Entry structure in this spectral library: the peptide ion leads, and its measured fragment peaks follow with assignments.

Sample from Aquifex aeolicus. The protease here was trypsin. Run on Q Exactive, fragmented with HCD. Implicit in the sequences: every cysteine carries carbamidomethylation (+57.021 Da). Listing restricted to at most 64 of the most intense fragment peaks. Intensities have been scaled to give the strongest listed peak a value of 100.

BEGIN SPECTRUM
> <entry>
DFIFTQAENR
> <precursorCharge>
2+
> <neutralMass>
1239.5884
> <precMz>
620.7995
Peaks
1027.543 = 13
978.501 = 22 (y8)
865.413 = 100 (y7)
864.480 = 16
848.400 = 6
847.410 = 9 (y7-H2O)
841.948 = 5
816.898 = 6
784.900 = 7
765.414 = 25
718.348 = 64 (y6)
717.358 = 6
652.332 = 8
641.339 = 7
623.343 = 7
617.299 = 23 (y5)
614.306 = 5
601.316 = 23
599.287 = 5 (y5-H2O)
592.305 = 5
555.279 = 13
531.291 = 10
489.242 = 16 (y4)
461.158 = 7
457.240 = 4
456.246 = 7
418.208 = 10 (y3)
409.244 = 4
376.192 = 15
376.145 = 15
357.178 = 9
343.163 = 6
310.177 = 8
289.162 = 11 (y2)
286.150 = 6
284.123 = 6
276.156 = 4
263.102 = 66 (b2)
261.159 = 7 (int. FI)
261.125 = 7
258.145 = 6
249.125 = 5 (int. FT)
245.096 = 6
244.092 = 6 (int. EN)
235.144 = 9
235.107 = 68 (a2)
233.165 = 13 (int. FI-CO)
233.129 = 5
229.118 = 5
228.133 = 5
227.175 = 5
216.097 = 4 (int. EN-CO)
215.138 = 5
213.087 = 17
201.123 = 7
199.180 = 11
196.060 = 6
185.092 = 20
183.149 = 4
175.119 = 24 (y1)
173.128 = 5
169.132 = 6
158.092 = 4 (y1-NH3)
157.133 = 6
END SPECTRUM
Conf.: 99%

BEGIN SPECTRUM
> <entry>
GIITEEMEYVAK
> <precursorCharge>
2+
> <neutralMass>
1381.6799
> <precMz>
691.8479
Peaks
1284.637 = 19
1213.605 = 56
1212.579 = 18 (y10)
1183.571 = 18
1166.549 = 9
1157.565 = 10
1156.591 = 9
1139.543 = 14
1138.547 = 13
1119.605 = 17
1099.496 = 100 (y9)
1069.530 = 13
1051.457 = 11
1041.566 = 18
998.448 = 52 (y8)
955.486 = 12
940.512 = 22
938.462 = 9
903.520 = 13
898.429 = 18
897.428 = 12
882.352 = 8
869.406 = 35 (y7)
851.388 = 11 (y7-H2O)
841.446 = 61
827.429 = 40
804.455 = 16
783.289 = 9
740.362 = 19 (y6)
694.377 = 17
680.362 = 36
609.323 = 33 (y5)
595.307 = 20
523.217 = 8 (int. MEYV)
522.292 = 11
488.311 = 9
480.283 = 46 (y4)
444.214 = 11
426.197 = 11 (y7-H2O²⁺)
424.156 = 8 (int. MEY)
385.245 = 12 (b4)
375.223 = 10
367.195 = 17
343.162 = 10
333.191 = 9
317.217 = 18 (y3)
284.196 = 17 (b3)
274.103 = 11
263.102 = 15
262.139 = 19
235.107 = 52
231.097 = 14
228.134 = 12
226.118 = 14
218.150 = 25 (y2)
217.081 = 13
215.138 = 22
201.123 = 31 (y2-NH3)
197.128 = 12
187.143 = 15
175.118 = 12
173.128 = 74
171.113 = 88 (b2)
159.092 = 22
END SPECTRUM
Conf.: 99%

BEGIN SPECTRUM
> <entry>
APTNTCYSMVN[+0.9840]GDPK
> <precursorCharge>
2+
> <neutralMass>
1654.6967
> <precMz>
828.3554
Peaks
1498.586 = 2
1487.619 = 8 (y13)
1412.543 = 12 (b13)
1395.530 = 4 (b13-NH3)
1394.532 = 3 (b13-H2O)
1387.572 = 3
1386.552 = 8 (y12)
1379.703 = 3
1341.514 = 4
1272.525 = 9 (y11)
1249.598 = 3
1240.493 = 3 (b11)
1171.482 = 12 (y10)
1143.420 = 2
1125.473 = 2 (b10)
1108.435 = 2 (b10-NH3)
1029.368 = 4
1026.417 = 2 (b9)
1011.444 = 13 (y9)
1008.391 = 2 (b9-H2O)
928.324 = 5
848.383 = 12 (y8)
819.841 = 6 (parent-NH3²⁺)
819.343 = 3 (parent-H2O²⁺)
792.832 = 9 (y14²⁺)
784.326 = 4 (y14-NH3²⁺)
783.829 = 3 (y14-H2O²⁺)
780.334 = 2
768.286 = 2
761.354 = 4 (y7)
735.305 = 3 (y13-H2O²⁺)
722.354 = 7
690.360 = 3
673.833 = 4
641.831 = 3
630.311 = 6 (y6)
605.223 = 3
531.240 = 12 (y5)
524.274 = 4
485.237 = 8 (b5)
467.225 = 3 (b5-H2O)
457.239 = 3 (a5)
434.222 = 3
419.241 = 3
416.214 = 10 (y4)
414.200 = 3 (int. PTNT)
396.189 = 3
395.229 = 4
384.187 = 6 (b4)
367.235 = 3
313.150 = 3 (int. PTN)
305.182 = 5
295.141 = 2 (int. PTN-H2O)
270.144 = 7 (b3)
252.135 = 3 (b3-H2O)
244.165 = 100 (y2)
240.097 = 3
234.145 = 2
226.154 = 13 (y2-H2O)
226.119 = 2
216.098 = 3 (int. TN)
199.107 = 4 (int. PT)
171.112 = 3 (int. PT-CO)
169.097 = 13 (b2)
END SPECTRUM
Conf.: 99%

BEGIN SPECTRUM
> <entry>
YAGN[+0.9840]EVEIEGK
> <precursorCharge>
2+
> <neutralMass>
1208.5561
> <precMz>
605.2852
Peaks
1056.483 = 2
1046.500 = 35 (y10)
1028.494 = 2 (y10-H2O)
975.463 = 91 (y9)
957.453 = 6 (y9-H2O)
918.441 = 16 (y8)
901.417 = 2 (y8-NH3)
872.434 = 1
843.373 = 2
829.362 = 2
803.415 = 14 (y7)
785.406 = 2 (y7-H2O)
772.335 = 5
764.313 = 1 (b7)
714.324 = 2
708.334 = 2
674.371 = 23 (y6)
659.253 = 2
643.292 = 5
625.282 = 2
615.300 = 3
598.277 = 2
586.274 = 2
575.304 = 17 (y5)
557.297 = 4 (y5-H2O)
540.243 = 2
536.200 = 1 (b5)
530.207 = 5
528.746 = 1
512.200 = 4
508.203 = 2 (a5)
502.215 = 1
473.185 = 4 (int. N[+0.9840]EVE)
472.204 = 2
471.246 = 2 (int. EVEI)
446.261 = 18 (y4)
407.154 = 1 (b4)
401.168 = 3 (int. GN[+0.9840]EV)
373.135 = 2 (int. AGN[+0.9840]E)
372.177 = 1 (int. EIE)
358.162 = 1 (int. EVE)
355.161 = 2
344.144 = 2 (int. N[+0.9840]EV)
342.203 = 1 (int. VEI)
333.177 = 15 (y3)
315.166 = 10 (y3-H2O)
302.099 = 6 (int. GN[+0.9840]E)
292.129 = 5 (b3)
288.119 = 2
287.104 = 1
284.085 = 1 (int. GN[+0.9840]E-H2O)
245.077 = 3 (int. N[+0.9840]E)
243.134 = 2 (int. EI)
235.108 = 38 (b2)
229.118 = 3 (int. EV)
218.082 = 1
217.082 = 3 (int. N[+0.9840]E-CO)
207.113 = 100 (a2)
204.134 = 15 (y2)
199.072 = 2
186.124 = 2 (y2-H2O)
173.056 = 3 (int. GN[+0.9840])
164.070 = 1
162.091 = 3
END SPECTRUM
Conf.: 99%

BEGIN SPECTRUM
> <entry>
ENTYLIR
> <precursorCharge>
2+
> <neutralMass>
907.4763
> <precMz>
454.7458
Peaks
779.437 = 9 (y6)
710.422 = 4
708.428 = 6
706.381 = 4
689.383 = 8
680.345 = 5
665.397 = 45 (y5)
646.384 = 4
642.381 = 4
609.366 = 4
593.294 = 20
590.333 = 7
567.280 = 5
564.353 = 45 (y4)
529.299 = 9
490.192 = 4 (b4-H2O)
478.267 = 8
472.184 = 5
462.199 = 4
445.172 = 26
444.187 = 18
430.303 = 7
427.163 = 5
401.287 = 100 (y3)
401.146 = 5
381.216 = 8 (y6-H2O²⁺)
365.185 = 7
355.713 = 6
327.129 = 18 (b3-H2O)
309.119 = 10
307.188 = 4
299.135 = 5
288.203 = 54 (y2)
281.124 = 7
271.177 = 6 (y2-NH3)
265.117 = 4 (int. TY)
264.099 = 4
263.139 = 5
260.197 = 4
244.093 = 8 (b2)
237.124 = 8 (int. TY-CO)
235.144 = 5
234.144 = 5
229.118 = 6
227.065 = 5 (b2-NH3)
226.082 = 21 (b2-H2O)
218.149 = 5
216.098 = 5 (a2)
215.139 = 4
209.055 = 5
202.086 = 5
201.123 = 7
200.102 = 7
199.181 = 4
199.071 = 11
187.107 = 4
183.076 = 7
181.061 = 11
175.119 = 51 (y1)
175.071 = 5
173.128 = 5
173.091 = 5
158.092 = 4 (y1-NH3)
155.082 = 8
END SPECTRUM
Conf.: 99%